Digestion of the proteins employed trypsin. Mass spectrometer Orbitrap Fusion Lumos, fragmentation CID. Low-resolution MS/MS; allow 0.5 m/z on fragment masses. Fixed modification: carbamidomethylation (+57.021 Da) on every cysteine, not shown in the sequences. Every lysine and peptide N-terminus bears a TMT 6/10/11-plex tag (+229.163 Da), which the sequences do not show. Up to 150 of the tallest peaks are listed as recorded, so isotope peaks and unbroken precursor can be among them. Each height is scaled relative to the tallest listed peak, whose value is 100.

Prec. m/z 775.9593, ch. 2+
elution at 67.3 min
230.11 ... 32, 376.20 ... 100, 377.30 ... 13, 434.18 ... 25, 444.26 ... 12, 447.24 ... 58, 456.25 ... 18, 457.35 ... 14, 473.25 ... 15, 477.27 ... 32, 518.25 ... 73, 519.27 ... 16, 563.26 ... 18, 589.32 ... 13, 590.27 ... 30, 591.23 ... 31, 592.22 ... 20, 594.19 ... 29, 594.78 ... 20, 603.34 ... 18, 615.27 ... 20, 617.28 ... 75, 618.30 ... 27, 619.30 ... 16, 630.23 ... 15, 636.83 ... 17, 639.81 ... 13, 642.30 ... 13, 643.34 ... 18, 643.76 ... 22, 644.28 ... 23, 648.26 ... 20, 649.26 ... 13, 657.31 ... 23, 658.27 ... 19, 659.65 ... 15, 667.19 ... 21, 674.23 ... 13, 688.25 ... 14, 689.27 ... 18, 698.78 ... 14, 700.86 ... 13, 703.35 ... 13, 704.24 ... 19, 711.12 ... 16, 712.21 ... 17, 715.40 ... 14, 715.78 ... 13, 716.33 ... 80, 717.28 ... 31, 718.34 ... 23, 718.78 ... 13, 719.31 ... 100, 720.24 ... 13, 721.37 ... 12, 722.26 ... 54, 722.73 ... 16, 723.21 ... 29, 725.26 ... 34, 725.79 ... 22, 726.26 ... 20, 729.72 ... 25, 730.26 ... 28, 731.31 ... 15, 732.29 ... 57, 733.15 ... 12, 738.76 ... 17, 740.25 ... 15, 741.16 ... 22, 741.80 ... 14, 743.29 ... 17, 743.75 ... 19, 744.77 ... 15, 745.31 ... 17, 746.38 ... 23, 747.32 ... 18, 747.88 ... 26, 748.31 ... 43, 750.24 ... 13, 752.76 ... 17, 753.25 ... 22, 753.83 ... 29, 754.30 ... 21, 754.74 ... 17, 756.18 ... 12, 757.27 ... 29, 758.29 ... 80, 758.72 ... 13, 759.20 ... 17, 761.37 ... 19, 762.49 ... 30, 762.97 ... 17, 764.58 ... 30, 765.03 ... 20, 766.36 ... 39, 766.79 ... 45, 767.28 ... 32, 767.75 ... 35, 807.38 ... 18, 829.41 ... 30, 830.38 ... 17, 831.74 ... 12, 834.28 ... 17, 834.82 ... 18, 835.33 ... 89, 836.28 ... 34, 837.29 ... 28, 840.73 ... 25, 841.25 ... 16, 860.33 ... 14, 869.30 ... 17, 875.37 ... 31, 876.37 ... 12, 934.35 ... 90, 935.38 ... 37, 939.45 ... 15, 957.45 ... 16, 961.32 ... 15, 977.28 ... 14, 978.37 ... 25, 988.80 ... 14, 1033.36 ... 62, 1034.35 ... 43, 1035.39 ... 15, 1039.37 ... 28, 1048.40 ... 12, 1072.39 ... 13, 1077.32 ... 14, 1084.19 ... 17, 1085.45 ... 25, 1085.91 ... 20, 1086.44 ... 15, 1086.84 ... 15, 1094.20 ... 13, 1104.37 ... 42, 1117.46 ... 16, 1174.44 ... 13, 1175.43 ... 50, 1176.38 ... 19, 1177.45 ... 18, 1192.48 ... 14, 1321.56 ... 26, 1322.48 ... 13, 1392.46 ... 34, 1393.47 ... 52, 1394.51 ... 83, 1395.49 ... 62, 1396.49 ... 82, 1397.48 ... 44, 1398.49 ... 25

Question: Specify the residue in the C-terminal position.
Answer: K = lysine.

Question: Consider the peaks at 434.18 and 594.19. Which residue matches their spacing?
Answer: A difference of 160.01 is observed; it matches cysteine (C) with carbamidomethylation, residue mass 160.03.

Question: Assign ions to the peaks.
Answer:
mz,ion
376.20,y(1)
377.30,y(1) isotope
434.18,b(2)
447.24,y(2)
518.25,y(3)
519.27,y(3) isotope
594.19,b(3)
617.28,y(4)
618.30,y(4) isotope
704.24,b(4)-H2O
716.33,y(5)
717.28,y(5) isotope
722.26,b(4)
766.79,prec-H2O 2+
829.41,y(6)
830.38,y(6) isotope
835.33,b(5)
836.28,b(5) isotope
934.35,b(6)
935.38,b(6) isotope
957.45,y(7)
1033.36,b(7)
1034.35,b(7) isotope
1104.37,b(8)
1117.46,y(8)
1175.43,b(9)
1176.38,b(9) isotope

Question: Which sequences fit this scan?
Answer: GFCQLVVAAK
P(correct): 99%

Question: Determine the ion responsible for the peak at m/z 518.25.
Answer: At m/z 518.25 the ion is y(3), which denotes the last 3 residues (AAK), charge 1+.

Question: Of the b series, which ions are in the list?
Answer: b2, b3, b4, b5, b6, b7, b8 and b9.

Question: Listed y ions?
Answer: y1, y2, y3, y4, y5, y6, y7 and y8.